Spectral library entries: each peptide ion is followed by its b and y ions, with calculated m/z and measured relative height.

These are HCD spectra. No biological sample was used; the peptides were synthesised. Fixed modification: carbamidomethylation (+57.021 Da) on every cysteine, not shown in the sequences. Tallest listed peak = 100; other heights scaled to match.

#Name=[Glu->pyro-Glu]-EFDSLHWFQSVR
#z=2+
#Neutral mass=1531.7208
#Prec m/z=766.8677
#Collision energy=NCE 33
mass/charge | INTENSITY | label
175.1190 | 16 | y1
259.1077 | 8 | b2
274.1874 | 3 | y2
361.2194 | 13 | y3
374.1347 | 11 | b3
461.1667 | 24 | b4
480.2459 | 54 | y7²⁺
489.2780 | 18 | y4
536.7880 | 4 | y8²⁺
574.2507 | 2 | b5
580.3040 | 11 | y9²⁺
636.3464 | 59 | y5
637.8174 | 5 | y10²⁺
711.3097 | 39 | b6
822.4257 | 100 | y6
897.3890 | 11 | b7
959.4846 | 52 | y7
1044.4574 | 6 | b8
1072.5687 | 4 | y8
1159.6007 | 1 | y9
1172.5160 | 4 | b9
1259.5480 | 2 | b10
END

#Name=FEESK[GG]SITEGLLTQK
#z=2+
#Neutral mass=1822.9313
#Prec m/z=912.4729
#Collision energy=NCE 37
mass/charge | INTENSITY | label
147.1128 | 29 | y1
275.1714 | 28 | y2
277.1183 | 100 | b2
376.2191 | 95 | y3
406.1609 | 33 | b3
489.3031 | 54 | y4
493.1929 | 6 | b4
602.3872 | 10 | y5
659.4086 | 54 | y6
788.4512 | 27 | y7
889.4989 | 66 | y8
1002.5830 | 27 | y9
1089.6150 | 70 | y10
1418.7849 | 7 | y12
END

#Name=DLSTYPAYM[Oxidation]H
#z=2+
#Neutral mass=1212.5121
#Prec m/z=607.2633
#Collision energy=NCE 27
mass/charge | INTENSITY | label
156.0768 | 10 | y1
229.1183 | 32 | b2
303.1122 | 8 | y2
316.1503 | 8 | b3
317.6363 | 5 | y5²⁺
417.1980 | 3 | b4
466.1755 | 7 | y3
493.2078 | 2 | y8²⁺
537.2126 | 4 | y4
580.2613 | 3 | b5
634.2654 | 100 | y5
797.3287 | 20 | y6
898.3763 | 11 | y7
985.4084 | 19 | y8
END

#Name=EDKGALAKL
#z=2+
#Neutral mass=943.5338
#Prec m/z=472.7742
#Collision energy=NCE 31
mass/charge | INTENSITY | label
132.1019 | 70 | y1
245.0768 | 8 | b2
260.1969 | 100 | y2
331.2340 | 32 | y3
343.1794 | 12 | b7²⁺
350.7394 | 34 | y7²⁺
373.1718 | 9 | b3
407.2269 | 92 | b8²⁺
408.2529 | 23 | y8²⁺
430.1932 | 6 | b4
444.3181 | 11 | y4
501.2303 | 28 | b5
515.3552 | 9 | y5
572.3766 | 63 | y6
614.3144 | 35 | b6
685.3515 | 63 | b7
700.4716 | 24 | y7
813.4465 | 30 | b8
815.4985 | 4 | y8
END

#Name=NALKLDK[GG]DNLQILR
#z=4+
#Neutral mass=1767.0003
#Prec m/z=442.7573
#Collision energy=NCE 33
mass/charge | INTENSITY | label
175.1190 | 30 | y1
186.0873 | 12 | b2
201.1472 | 1 | y3²⁺
265.1765 | 1 | y4²⁺
288.2030 | 41 | y2
299.1714 | 5 | b3
321.7185 | 2 | y5²⁺
401.2871 | 100 | y3
506.7747 | 2 | b8²⁺
529.3456 | 75 | y4
540.3504 | 2 | b5
563.7962 | 2 | b9²⁺
614.8359 | 1 | y9²⁺
620.3382 | 2 | b10²⁺
642.4297 | 10 | y5
655.3774 | 2 | b6
671.3779 | 2 | y10²⁺
735.4254 | 4 | y11²⁺
756.4727 | 4 | y6
871.4996 | 4 | y7
1012.5422 | 2 | b8
1228.6644 | 1 | y9
END

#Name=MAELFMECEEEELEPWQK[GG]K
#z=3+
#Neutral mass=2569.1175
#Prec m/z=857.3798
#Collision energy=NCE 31
mass/charge | INTENSITY | label
147.1128 | 7 | y1
203.0849 | 32 | b2
332.1275 | 48 | b3
389.2507 | 21 | y2
400.7243 | 17 | y5²⁺
445.2115 | 9 | b4
517.3093 | 10 | y3
586.3090 | 3 | y8²⁺
592.2800 | 8 | b5
703.3886 | 8 | y4
723.3204 | 3 | b6
800.4413 | 100 | y5
852.3630 | 4 | b7
859.8881 | 4 | y12²⁺
929.4839 | 17 | y6
989.9297 | 4 | y14²⁺
1042.5680 | 12 | y7
1063.4639 | 4 | y15²⁺
1171.6106 | 10 | y8
1300.6532 | 6 | y9
1429.6958 | 6 | y10
END

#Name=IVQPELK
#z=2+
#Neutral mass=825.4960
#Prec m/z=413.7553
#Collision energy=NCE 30
mass/charge | INTENSITY | label
147.1128 | 41 | y1
213.1598 | 32 | b2
260.1969 | 43 | y2
389.2395 | 12 | y3
486.2922 | 100 | y4
614.3508 | 19 | y5
713.4192 | 43 | y6
END